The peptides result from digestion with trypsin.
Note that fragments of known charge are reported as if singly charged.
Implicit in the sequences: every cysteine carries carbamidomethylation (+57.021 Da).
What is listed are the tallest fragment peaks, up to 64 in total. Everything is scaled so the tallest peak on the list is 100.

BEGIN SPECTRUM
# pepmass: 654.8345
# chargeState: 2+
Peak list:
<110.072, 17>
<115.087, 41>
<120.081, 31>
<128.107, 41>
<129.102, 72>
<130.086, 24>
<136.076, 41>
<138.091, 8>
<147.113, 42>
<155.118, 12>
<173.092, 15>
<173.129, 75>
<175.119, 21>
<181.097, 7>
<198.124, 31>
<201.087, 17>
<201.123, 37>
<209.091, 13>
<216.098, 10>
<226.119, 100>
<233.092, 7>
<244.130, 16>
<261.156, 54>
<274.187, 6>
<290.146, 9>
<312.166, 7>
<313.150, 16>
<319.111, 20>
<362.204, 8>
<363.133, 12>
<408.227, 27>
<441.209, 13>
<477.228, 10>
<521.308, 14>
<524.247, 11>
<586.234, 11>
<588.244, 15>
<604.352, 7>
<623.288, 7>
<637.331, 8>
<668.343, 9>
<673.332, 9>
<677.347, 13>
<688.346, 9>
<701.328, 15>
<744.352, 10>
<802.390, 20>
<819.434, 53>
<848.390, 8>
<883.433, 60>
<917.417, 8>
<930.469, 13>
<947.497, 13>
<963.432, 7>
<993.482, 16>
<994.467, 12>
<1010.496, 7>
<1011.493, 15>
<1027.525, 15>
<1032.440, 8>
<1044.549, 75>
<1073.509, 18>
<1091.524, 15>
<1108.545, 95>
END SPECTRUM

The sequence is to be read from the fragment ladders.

The 2+ precursor ion, m/z 654.8345, has neutral mass 1307.654 Da.

y series, reading in from the C-terminus, initial value water plus a proton (19.018):
y1 147.113: +128.095 = K
y2 261.156: +114.043 = N
y3 408.227: +147.071 = F
y4 521.308: +113.081 = L/I
y5 668.343: +147.035 = M(+15.99)
y7 883.433: +215.090 = a gap that fits N + T, or Q + S (order open)
y8 1011.493: +128.060 = Q
y9 1108.545: +97.052 = P
Spacing between the final y ion and MH+: 200.12 = a gap that fits L/I + S, or T + V (order open)

The steps fix [200.12]PQ[215.090]M(+15.99)LFNK, where a mass stands for residues that they leave open. L is written for L/I.

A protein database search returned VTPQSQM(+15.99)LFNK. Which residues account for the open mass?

- VT: calculated 200.116, observed 200.12
- SQ: calculated 215.091, observed 215.090
Its calculated mass is 1307.654 Da, and the precursor gives 1307.654.

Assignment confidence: very strong, 99%
Annotation:
imm. F	120.081
y1-H2O	129.102
y1-NH3	130.086
y1	147.113
a2	173.129
b2	201.123
y2-NH3	244.130
y2	261.156
internal PQS	313.150
internal SQM(+15.99)	363.133
y3	408.227
internal PQSQ	441.209
y4	521.308
internal PQSQM(+15.99)	588.244
y5	668.343
internal PQSQM(+15.99)L	701.328
y7-CH4SO	819.434
y7	883.433
y8-CH4SO	947.497
y8-H2O	993.482
y8-NH3	994.467
y8	1011.493
y9-CH4SO	1044.549
y9-NH3	1091.524
y9	1108.545